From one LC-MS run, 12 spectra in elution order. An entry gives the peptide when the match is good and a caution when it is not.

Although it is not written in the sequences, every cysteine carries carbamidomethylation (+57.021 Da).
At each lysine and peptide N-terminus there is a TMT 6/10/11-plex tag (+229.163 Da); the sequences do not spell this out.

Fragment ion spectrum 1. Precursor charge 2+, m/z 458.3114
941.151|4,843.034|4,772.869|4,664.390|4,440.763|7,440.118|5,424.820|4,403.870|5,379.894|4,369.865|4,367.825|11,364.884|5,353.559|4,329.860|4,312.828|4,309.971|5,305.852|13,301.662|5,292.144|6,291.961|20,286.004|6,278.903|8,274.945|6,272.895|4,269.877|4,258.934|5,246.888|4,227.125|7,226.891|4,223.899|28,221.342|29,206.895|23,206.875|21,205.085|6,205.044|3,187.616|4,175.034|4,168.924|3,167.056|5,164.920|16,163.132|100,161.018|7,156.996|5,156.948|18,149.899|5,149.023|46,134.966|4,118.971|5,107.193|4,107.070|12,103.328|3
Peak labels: none
Assignment: unidentified

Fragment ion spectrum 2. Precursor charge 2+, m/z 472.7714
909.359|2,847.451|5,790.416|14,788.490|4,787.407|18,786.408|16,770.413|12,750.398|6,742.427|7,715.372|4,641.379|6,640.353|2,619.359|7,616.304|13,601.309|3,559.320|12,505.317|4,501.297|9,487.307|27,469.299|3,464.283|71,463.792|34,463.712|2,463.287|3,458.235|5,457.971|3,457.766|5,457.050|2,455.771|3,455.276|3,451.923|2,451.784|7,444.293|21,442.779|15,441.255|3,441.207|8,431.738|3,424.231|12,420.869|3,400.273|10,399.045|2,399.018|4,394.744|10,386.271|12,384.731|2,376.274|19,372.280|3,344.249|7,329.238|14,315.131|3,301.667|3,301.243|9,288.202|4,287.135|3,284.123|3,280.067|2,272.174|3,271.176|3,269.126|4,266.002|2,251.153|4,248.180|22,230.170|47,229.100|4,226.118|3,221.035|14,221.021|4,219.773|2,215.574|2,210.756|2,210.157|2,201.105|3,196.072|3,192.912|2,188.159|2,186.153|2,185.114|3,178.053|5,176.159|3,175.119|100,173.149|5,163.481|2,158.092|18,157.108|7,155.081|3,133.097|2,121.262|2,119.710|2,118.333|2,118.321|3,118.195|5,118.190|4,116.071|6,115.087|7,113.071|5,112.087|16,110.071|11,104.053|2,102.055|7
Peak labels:
ion	m/z
y1 +R	175.12
y4 +PGE	458.24
y6 +AS	616.30
b1 +V	329.24
b2 +A	400.27
b3 +S	487.31
b5 +PG	641.38
y1-18	157.11
y1-17	158.09
y2-17	287.14
y4-17	441.21
b3-18	469.30
a1	301.24
a2	372.28
int(PGE)	284.12
imm. E	102.06
imm. R-17	112.09
intact tag	230.17
Assignment: VASPGER - medium

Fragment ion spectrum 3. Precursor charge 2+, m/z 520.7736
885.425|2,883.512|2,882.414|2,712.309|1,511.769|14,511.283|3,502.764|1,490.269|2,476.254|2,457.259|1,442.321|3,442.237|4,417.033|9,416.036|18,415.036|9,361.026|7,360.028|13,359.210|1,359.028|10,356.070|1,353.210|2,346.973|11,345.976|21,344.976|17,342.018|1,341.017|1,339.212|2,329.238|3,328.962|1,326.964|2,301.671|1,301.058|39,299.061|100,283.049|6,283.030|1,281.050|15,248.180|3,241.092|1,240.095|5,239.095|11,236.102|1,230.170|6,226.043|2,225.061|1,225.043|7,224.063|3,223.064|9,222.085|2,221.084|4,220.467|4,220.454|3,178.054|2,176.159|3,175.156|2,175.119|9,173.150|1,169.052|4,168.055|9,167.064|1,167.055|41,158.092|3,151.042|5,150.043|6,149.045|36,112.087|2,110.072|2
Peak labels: none
Assignment: no confident match

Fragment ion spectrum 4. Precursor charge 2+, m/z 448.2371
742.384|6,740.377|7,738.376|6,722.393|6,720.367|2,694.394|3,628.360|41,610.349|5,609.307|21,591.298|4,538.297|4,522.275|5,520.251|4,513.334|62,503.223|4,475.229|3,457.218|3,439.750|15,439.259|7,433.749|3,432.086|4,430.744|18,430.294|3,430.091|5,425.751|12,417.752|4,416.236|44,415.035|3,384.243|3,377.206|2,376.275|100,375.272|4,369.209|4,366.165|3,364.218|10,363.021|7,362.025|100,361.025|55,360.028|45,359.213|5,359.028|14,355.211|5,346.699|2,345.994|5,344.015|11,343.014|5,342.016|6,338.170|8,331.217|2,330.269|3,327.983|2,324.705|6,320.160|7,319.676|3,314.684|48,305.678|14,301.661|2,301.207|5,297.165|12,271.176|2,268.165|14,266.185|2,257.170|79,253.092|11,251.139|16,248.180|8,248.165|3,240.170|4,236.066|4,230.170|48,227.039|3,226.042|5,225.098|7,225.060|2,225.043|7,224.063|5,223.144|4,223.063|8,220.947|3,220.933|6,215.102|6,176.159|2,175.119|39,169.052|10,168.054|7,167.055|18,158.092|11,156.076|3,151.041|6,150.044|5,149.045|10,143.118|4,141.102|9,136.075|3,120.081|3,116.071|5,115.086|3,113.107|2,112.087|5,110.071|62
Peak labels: none
Assignment: unknown

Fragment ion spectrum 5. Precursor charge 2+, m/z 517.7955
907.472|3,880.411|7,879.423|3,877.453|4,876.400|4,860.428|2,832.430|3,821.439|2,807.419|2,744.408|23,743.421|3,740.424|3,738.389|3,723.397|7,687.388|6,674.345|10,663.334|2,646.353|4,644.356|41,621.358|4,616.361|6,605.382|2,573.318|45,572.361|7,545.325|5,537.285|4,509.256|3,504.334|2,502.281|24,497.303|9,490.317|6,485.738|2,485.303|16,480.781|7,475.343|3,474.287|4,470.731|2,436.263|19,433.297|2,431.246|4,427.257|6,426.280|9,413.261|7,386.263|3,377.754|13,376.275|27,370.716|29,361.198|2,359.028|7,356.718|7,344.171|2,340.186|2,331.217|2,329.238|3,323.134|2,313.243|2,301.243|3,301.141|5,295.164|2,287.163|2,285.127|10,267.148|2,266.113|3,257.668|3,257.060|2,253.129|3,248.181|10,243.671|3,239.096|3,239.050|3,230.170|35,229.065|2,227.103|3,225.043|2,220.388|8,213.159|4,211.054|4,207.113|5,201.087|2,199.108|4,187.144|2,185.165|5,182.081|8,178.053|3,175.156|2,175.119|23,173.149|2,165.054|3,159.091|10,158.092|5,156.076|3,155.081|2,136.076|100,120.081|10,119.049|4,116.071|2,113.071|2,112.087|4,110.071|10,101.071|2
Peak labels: none
Assignment: unassigned

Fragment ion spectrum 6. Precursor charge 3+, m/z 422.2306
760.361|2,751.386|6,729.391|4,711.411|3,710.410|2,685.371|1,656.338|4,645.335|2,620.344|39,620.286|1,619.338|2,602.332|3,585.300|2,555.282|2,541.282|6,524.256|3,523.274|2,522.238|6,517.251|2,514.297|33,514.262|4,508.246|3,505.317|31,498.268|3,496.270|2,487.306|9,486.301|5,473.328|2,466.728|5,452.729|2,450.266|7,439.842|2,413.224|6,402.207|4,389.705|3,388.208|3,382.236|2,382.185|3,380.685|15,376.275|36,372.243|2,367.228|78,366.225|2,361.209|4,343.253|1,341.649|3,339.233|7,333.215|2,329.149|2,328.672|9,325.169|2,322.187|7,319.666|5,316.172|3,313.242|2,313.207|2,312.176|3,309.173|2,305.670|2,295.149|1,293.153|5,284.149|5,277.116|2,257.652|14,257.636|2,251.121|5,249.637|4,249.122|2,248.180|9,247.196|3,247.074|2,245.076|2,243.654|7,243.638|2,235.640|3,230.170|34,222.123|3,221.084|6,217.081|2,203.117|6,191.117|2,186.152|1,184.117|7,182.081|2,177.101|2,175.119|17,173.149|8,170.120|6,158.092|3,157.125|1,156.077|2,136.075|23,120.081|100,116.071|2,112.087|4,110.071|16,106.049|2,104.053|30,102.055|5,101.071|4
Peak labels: none
Assignment: unidentified

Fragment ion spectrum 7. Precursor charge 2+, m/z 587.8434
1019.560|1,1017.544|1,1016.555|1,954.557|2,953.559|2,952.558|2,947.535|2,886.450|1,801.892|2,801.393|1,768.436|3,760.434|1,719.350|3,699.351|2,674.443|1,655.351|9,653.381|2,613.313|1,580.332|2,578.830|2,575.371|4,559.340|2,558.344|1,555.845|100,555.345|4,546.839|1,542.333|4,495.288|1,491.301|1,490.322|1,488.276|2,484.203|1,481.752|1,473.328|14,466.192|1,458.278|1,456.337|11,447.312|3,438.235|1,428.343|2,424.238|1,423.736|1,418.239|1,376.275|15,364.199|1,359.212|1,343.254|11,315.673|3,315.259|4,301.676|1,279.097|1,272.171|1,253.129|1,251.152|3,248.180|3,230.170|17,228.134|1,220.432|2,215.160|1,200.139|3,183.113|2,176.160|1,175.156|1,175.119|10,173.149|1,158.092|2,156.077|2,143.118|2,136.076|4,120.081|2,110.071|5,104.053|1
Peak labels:
ion	m/z
y1 +R	175.12
y4 +GSV	418.24
y7 +PGM(ox)	719.35
b1 +L	343.25
b2 +I	456.34
y1-17	158.09
y7-64	655.35
y8-64	768.44
a1	315.26
a2	428.34
prec-64(2+)	555.85
imm. M	104.05
intact tag	230.17
Assignment: LIPGM(ox)GSVR - low

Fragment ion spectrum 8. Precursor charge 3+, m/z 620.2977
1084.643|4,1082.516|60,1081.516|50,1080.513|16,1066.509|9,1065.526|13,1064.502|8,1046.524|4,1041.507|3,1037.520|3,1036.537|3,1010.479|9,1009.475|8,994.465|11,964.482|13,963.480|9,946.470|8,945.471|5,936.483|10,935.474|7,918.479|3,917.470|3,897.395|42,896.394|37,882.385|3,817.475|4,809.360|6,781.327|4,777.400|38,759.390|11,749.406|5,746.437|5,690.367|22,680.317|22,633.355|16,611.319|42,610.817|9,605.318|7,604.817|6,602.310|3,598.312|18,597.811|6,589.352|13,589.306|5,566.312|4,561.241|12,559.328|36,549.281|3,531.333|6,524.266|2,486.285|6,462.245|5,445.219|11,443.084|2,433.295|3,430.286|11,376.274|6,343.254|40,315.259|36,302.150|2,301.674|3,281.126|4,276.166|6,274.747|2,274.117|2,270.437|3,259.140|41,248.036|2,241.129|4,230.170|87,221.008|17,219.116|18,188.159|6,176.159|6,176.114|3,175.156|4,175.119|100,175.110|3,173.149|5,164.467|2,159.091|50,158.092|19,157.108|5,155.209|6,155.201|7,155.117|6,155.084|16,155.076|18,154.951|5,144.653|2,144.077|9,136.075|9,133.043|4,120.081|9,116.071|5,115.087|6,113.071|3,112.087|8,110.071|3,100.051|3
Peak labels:
ion	m/z
y1 +R	175.12
y4 +PEC	561.24
y4(2+)	281.13
y6 +GY	781.33
b3 +AGQ	486.29
b4 +F	633.36
b5 +L	746.44
b6 +A	817.48
y1-18	157.11
y1-17	158.09
imm. R-17	112.09
imm. F	120.08
imm. C(cam)	133.04
imm. Y	136.08
intact tag	230.17
Assignment: AGQFLACTGYPECR - low

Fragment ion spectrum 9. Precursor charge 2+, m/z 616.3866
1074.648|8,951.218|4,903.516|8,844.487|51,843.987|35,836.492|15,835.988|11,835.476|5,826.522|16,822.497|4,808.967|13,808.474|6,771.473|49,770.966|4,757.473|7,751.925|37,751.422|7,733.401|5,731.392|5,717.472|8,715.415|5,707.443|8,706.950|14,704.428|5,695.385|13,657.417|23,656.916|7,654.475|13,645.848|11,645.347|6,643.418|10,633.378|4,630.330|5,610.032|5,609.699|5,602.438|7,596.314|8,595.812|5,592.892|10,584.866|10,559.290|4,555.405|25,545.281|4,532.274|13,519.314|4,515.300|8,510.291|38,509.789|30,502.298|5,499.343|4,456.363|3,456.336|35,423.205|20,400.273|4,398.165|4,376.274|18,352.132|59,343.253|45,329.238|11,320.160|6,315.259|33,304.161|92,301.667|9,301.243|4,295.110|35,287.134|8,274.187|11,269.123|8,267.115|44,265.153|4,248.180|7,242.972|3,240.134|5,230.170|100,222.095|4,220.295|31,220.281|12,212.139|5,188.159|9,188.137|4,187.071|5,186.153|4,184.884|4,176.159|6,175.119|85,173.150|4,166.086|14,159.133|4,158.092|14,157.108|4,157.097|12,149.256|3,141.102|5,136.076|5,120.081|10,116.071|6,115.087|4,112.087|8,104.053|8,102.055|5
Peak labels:
ion	m/z
y1 +K	376.27
y3 +LI	602.44
y4 +D	717.47
b1 +V	329.24
b2 +A	400.27
b3 +D	515.30
b4 +D	630.33
a1	301.24
intact tag	230.17
Assignment: VADDLIK - low

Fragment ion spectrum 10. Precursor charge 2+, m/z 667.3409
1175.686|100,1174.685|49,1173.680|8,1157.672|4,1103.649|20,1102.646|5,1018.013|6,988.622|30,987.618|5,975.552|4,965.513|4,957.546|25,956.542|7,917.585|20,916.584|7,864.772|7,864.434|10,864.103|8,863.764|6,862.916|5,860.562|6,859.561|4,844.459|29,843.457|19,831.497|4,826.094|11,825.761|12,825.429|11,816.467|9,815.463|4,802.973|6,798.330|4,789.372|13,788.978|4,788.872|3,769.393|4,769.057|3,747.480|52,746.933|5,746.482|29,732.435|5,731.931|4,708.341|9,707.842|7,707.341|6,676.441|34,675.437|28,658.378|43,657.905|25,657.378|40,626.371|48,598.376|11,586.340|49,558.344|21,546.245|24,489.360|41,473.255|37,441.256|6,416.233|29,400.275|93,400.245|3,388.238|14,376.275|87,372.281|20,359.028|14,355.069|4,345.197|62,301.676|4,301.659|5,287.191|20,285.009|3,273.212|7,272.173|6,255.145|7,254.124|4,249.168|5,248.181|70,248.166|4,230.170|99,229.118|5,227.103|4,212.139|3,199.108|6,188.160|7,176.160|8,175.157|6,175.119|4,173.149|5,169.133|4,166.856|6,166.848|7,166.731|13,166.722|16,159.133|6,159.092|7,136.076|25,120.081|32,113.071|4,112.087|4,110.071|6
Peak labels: none
Assignment: no peptide assigned
A peptide near this m/z would explain some peaks: DAGIAWLK (2+), giving y1 376.28, b2 416.23, b3 473.26, y2 489.36, b4 586.34, b5 657.38, y3 675.44, y4 746.48, b6 843.46, y5 859.56, y6 916.58, b7 956.54, y7 987.62

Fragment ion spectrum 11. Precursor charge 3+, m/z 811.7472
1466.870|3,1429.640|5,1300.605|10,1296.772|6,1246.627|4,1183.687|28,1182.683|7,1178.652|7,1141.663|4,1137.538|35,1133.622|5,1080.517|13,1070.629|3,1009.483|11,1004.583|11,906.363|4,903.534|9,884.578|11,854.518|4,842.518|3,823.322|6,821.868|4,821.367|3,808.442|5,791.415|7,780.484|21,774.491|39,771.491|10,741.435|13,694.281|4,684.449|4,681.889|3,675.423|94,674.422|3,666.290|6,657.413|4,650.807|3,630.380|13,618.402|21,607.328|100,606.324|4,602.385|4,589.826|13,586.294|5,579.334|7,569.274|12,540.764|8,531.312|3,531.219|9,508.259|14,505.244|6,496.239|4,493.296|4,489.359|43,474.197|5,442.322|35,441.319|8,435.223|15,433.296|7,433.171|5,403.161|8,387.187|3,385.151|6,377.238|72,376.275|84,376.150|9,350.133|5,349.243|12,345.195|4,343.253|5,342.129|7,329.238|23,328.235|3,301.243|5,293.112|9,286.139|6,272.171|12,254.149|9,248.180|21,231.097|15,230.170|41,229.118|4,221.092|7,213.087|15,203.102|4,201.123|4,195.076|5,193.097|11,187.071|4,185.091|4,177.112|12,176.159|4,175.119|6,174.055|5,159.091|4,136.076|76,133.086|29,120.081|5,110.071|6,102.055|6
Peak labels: none
Assignment: unassigned

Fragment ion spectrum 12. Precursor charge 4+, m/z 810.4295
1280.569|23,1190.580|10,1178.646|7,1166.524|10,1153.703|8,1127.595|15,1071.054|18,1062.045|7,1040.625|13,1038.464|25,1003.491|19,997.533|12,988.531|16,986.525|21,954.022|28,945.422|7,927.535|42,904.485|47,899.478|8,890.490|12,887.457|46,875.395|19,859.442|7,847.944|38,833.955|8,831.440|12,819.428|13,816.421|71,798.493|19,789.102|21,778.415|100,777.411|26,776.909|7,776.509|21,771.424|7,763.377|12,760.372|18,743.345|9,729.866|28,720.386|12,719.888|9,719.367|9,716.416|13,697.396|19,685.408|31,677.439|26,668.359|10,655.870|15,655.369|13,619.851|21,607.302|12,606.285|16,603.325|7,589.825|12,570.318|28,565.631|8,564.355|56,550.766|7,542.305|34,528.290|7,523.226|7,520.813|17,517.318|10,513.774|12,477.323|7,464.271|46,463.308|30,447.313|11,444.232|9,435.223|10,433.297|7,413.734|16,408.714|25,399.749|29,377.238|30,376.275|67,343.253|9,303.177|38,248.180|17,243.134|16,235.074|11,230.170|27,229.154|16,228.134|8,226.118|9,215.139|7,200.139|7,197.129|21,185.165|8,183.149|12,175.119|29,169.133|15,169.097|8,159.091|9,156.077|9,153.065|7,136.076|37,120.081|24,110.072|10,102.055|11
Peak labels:
ion	m/z
y1 +K	376.28
y2 +S	463.31
y3 +T	564.36
y4 +L	677.44
y5 +V	776.51
y18(2+)	1062.05
b1 +I	343.25
b5	716.42
b6 +D	831.44
b8 +GD	1003.49
imm. E	102.06
imm. Y	136.08
intact tag	230.17
Assignment: ISNTADGDLDNLELDGVGYDGVVLTSK - fairly high

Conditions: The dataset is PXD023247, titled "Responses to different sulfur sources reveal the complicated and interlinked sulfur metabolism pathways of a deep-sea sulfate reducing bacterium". Sample origin: Oceanidesulfovibrio marinus. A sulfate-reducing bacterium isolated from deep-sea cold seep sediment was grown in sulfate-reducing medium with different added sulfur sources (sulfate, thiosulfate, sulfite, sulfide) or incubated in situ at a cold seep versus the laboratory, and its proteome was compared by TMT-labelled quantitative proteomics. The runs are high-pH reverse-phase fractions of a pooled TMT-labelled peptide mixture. The sample: run type: fraction series; strain: CS1; material: cells. Protease used: trypsin. The instrument in this experiment was Q Exactive Plus; ions were fragmented by HCD.